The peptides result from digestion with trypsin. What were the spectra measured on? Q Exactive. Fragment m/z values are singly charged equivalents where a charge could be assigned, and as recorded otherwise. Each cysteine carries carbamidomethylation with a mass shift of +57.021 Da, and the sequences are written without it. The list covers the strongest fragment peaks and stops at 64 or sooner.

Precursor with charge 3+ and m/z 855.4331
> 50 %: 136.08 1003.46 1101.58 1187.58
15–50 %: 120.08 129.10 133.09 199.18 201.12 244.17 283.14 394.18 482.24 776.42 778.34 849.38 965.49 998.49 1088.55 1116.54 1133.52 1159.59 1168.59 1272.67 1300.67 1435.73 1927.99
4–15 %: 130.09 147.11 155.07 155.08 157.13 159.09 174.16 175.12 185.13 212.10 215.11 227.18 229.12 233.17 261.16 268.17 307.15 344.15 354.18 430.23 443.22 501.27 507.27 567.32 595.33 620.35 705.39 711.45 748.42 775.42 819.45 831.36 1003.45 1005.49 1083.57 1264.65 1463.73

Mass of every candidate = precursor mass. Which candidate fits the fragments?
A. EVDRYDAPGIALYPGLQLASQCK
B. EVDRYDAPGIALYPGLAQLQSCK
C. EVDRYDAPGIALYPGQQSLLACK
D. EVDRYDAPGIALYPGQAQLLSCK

Candidate D, EVDRYDAPGIALYPGQAQLLSCK. A count of matched b and y ions gives 14 for A, 16 for B, 15 for C and 19 for D.

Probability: 0.99
Annotated peaks:
| m/z | ion |
|---|---|
| 1101.58 | y10+ |
| 1187.58 | b11+ |
| 136.08 | Y immonium |
| 1116.54 | b10+ |
| 1168.59 | y21++ |
| 1300.67 | b12+ |
| 849.38 | b7+ |
| 129.10 | y1-H2O+ |
| 778.34 | b6+ |
| 1435.73 | a13+ |
| 1088.55 | a10+ |
| 1272.67 | a12+ |
| 199.18 | internal LL-CO |
| 394.18 | y3+ |
| 283.14 | internal PGQ |
| 1159.59 | y21-H2O++ |
| 482.24 | b4-H2O+ |
| 201.12 | a2+ |
| 147.11 | y1+ |
| 595.33 | internal PGQAQL |
| 157.13 | internal IA-CO |
| 1463.73 | b13+ |
| 215.11 | internal VD |
| 155.08 | internal PG |
| 819.45 | y7+ |
| 620.35 | y5+ |
| 229.12 | b2+ |
| 507.27 | y4+ |
| 227.18 | internal LL |
| 1264.65 | y11+ |
| 1003.45 | b9+ |
| 307.15 | y2+ |
| 831.36 | b7-H2O+ |
| 748.42 | y6+ |
| 344.15 | b3+ |
| 354.18 | internal PGQA |
| 185.13 | internal IA |
| 268.17 | internal PGI |
| 130.09 | y1-NH3+ |
| 1083.57 | y10-H2O+ |